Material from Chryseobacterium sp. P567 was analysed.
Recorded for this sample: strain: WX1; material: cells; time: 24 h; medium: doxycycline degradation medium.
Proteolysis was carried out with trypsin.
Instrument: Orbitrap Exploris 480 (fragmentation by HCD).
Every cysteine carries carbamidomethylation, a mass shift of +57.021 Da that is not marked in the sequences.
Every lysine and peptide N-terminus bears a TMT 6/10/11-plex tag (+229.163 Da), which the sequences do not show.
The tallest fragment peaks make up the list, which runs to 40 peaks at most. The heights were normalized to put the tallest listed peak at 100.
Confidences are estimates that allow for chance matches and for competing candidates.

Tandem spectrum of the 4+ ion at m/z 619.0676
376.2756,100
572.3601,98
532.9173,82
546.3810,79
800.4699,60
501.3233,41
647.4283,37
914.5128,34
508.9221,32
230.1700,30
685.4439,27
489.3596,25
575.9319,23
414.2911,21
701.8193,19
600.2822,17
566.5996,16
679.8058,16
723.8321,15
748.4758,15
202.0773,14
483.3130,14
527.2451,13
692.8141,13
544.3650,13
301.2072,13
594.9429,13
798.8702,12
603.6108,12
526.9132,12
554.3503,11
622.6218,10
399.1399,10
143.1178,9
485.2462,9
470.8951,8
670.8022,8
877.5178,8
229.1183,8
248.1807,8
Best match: AISALDNLSGSNADETTGIK plus a calcium ion in place of two protons (+37.947 Da), site not determined
Confidence in the match: 0.90
Runners-up: nothing close
Measured neutral mass: 2472.241 Da
Peak annotations: 229.1183 int LD; 230.1700 tag ion; 301.2072 b1; 376.2756 y1; 414.2911 b2; 483.3130 b3-H2O; 489.3596 y2; 501.3233 b3; 544.3650 a4; 546.3810 y3; 554.3503 b4-H2O; 572.3601 b4; 647.4283 y4; 685.4439 b5; 723.8321 y12 2+; 748.4758 y5; 800.4699 b6; 877.5178 y6; 914.5128 b7